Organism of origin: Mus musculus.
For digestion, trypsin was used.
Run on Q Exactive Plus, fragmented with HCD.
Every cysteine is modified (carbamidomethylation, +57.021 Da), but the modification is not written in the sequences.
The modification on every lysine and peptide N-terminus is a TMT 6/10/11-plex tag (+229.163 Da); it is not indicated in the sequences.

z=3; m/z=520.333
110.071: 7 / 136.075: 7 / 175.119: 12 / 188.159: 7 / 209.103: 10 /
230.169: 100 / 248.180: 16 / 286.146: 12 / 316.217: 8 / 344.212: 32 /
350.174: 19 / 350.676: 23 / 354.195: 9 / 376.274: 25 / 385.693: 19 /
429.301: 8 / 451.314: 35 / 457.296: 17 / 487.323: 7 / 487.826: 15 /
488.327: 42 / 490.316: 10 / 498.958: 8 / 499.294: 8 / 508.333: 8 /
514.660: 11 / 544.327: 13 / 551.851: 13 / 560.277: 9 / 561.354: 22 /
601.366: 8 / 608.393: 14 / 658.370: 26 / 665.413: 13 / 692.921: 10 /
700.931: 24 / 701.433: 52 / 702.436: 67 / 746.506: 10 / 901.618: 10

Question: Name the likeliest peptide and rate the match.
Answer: NLSNPAKK (confident, 99%)

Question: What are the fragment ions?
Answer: 230.169 -> intact tag, 316.217 -> a1, 344.212 -> b1, 376.274 -> y1, 429.301 -> a2, 451.314 -> y4(2+), 457.296 -> b2, 508.333 -> y5(2+), 514.660 -> p-NH3(3+), 544.327 -> b3, 551.851 -> y6(2+), 608.393 -> y7(2+), 658.370 -> b4, 901.618 -> y4

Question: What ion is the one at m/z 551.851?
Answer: Identity of m/z 551.851: y6(2+) - the last 6 residues (SNPAKK), charge 2+.

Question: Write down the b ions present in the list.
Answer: b1, b2, b3 and b4.

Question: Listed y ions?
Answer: y1, y4, y5, y6 and y7.